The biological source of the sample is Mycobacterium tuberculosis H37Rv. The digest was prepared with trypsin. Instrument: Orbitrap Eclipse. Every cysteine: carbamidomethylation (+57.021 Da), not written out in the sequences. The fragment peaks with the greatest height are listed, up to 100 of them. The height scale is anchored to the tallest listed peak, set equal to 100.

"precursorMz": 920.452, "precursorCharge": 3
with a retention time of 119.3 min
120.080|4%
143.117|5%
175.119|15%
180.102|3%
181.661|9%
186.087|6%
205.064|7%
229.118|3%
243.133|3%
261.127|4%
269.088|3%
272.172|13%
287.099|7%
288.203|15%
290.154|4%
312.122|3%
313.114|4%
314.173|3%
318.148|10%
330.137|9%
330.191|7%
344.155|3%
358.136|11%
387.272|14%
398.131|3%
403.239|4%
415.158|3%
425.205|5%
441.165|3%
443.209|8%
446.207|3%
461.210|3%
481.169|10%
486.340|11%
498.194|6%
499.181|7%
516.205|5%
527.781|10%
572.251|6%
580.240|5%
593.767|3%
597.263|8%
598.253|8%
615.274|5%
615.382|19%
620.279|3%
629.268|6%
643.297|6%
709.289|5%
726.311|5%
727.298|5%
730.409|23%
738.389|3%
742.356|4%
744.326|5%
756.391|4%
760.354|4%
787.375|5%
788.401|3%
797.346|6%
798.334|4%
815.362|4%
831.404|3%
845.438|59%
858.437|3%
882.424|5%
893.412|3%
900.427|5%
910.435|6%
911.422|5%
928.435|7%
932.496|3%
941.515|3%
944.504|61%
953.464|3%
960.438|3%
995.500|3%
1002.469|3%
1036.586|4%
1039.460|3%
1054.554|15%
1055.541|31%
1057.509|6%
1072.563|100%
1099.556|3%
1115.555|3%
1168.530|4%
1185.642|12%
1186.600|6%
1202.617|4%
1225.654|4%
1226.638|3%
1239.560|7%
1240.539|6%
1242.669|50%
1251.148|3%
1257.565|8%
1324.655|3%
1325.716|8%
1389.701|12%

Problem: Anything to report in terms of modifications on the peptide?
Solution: Yes, the peptide carries oxidation on M15.

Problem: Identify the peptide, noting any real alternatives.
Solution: GDNAGTVEALEEALM(+15.99)GIQVDDEVVLR (very high, 99%)

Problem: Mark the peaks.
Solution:
| m/z | ion |
|---|---|
| 175.119 | y1 |
| 186.087 | int. NA |
| 205.064 | int. M(+15.99)G |
| 229.118 | int. VE |
| 243.133 | int. LE |
| 261.127 | int. LM(+15.99) |
| 269.088 | b3-H2O |
| 287.099 | b3 |
| 288.203 | y2 |
| 314.173 | int. EAL |
| 318.148 | int. LM(+15.99)G |
| 344.155 | int. NAGT |
| 358.136 | b4 |
| 387.272 | y3 |
| 398.131 | b5-NH3 |
| 415.158 | b5 |
| 446.207 | int. M(+15.99)GIQ |
| 461.210 | int. EALM(+15.99) |
| 486.340 | y4 |
| 498.194 | b6-H2O |
| 499.181 | b6-NH3 |
| 516.205 | b6 |
| 527.781 | y9-H2O^2 |
| 597.263 | b7-H2O |
| 598.253 | b7-NH3 |
| 615.274 | b7 |
| 615.382 | y5 |
| 726.311 | b8-H2O |
| 730.409 | y6 |
| 797.346 | b9-H2O |
| 798.334 | b9-NH3 |
| 845.438 | y7 |
| 910.435 | b10-H2O |
| 928.435 | b10 |
| 944.504 | y8 |
| 1039.460 | b11-H2O |
| 1054.554 | y9-H2O |
| 1055.541 | y9-NH3 |
| 1072.563 | y9 |
| 1185.642 | y10 |
| 1225.654 | y11-NH3 |
| 1239.560 | b13-H2O |
| 1240.539 | b13-NH3 |
| 1242.669 | y11 |
| 1257.565 | b13 |
| 1389.701 | y12 |

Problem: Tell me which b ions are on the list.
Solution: b3, b4, b5, b6, b7, b10 and b13.

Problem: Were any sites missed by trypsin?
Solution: Zero missed sites.

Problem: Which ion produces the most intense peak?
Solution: That peak, m/z 1072.563, is y9: the last 9 residues (QVDDEVVLR), charge 1+.

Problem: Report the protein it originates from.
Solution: Translation initiation factor IF-2 (infB, P9WKK1), residues 706 to 731.